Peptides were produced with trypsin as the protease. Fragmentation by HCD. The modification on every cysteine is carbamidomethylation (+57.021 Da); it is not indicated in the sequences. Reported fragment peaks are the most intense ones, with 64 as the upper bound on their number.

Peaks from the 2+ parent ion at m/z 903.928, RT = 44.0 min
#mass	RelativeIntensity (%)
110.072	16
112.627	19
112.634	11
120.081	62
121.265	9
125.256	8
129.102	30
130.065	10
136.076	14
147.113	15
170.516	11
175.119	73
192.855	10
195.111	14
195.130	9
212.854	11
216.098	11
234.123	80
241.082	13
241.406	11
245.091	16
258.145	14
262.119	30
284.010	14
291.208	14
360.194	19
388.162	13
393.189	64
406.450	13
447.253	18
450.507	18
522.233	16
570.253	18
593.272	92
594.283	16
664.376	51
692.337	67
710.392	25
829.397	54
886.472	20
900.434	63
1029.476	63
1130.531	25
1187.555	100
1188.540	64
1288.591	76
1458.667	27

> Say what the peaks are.
175.119 → y(1)
393.189 → y(3)
522.233 → y(4)
593.272 → y(5)
692.337 → y(6)
829.397 → y(7)
900.434 → y(8)
1029.476 → y(9)
1130.531 → y(10)
1187.555 → y(11)
594.283 → y(11)^2
1288.591 → y(12)
262.119 → b(2)
245.091 → b(2)-17
388.162 → b(4)-18
234.123 → a(2)
258.145 → internal SGL
110.072 → immonium H
120.081 → immonium F

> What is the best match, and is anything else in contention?
NFSGLTGTEAHVAESMR
Probability correct: 99%

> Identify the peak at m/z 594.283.
The m/z 594.283 peak is y(11)^2, meaning the last 11 residues (GTEAHVAESMR), charge 2+.

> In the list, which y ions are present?
y1, y3, y4, y5, y6, y7, y8, y9, y10, y11 and y12.